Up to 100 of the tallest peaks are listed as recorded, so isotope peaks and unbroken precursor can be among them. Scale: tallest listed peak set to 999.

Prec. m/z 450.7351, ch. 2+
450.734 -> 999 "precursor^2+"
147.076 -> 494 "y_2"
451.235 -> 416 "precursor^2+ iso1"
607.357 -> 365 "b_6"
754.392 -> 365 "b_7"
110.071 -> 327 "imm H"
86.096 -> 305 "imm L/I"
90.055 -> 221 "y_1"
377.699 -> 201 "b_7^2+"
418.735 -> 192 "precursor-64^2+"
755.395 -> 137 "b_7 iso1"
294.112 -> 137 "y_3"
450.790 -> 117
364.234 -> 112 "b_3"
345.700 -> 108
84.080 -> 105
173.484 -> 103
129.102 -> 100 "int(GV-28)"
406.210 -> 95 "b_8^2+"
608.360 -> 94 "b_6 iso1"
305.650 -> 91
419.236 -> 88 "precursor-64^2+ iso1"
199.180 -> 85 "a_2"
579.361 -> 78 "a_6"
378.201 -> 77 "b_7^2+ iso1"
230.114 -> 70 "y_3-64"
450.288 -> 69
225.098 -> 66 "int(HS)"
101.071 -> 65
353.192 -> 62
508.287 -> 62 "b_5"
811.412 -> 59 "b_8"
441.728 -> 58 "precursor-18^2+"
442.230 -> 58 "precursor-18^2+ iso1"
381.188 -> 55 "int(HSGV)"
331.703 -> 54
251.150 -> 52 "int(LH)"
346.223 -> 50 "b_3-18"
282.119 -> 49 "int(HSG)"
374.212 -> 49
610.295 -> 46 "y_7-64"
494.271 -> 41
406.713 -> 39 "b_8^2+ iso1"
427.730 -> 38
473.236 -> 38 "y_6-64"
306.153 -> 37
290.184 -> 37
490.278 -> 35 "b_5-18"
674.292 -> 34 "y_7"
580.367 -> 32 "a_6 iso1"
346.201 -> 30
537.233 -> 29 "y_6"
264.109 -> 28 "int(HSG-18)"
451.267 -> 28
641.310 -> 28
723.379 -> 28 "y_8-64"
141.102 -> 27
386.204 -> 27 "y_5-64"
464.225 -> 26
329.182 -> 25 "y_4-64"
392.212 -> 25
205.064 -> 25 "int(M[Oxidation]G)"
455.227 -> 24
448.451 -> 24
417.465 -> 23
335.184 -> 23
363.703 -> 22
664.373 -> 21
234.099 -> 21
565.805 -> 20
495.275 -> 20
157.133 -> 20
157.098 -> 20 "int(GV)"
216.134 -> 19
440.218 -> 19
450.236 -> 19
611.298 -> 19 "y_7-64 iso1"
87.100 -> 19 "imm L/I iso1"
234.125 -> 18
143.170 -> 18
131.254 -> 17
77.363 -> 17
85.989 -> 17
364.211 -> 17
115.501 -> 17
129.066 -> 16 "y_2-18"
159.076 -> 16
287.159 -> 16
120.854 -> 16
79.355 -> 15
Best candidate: LLHSGVM[Oxidation]GA
How sure: 99%
Alternative assignments: n/a
Chemical formula: C38H65N11O12S
Calculated monoisotopic mass: 899.4535 Da
Mass error: +2.4 ppm
Intensity explained: 79%
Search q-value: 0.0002
From protein: Growth hormone-inducible transmembrane protein (GHITM, Q9H3K2)
Residues: 194-202
Species: Homo sapiens
Measured neutral mass: 899.456 Da
Residues the ladder does not order: S4-G5

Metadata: In terms of species, the sample is from Homo sapiens. Sample conditions: run type: fraction series; strain: SK-N-MC expressing HLA-A*02:01; material: cells; health: Ewing sarcoma; treatment: interferon gamma; dose: 100 IU/mL; time: 24 h; extract: HLA class I peptides (bb7.2 immunoprecipitation); fraction: 4. Take into account that no protease digestion was applied to these peptides. Measured on Orbitrap Fusion (HCD).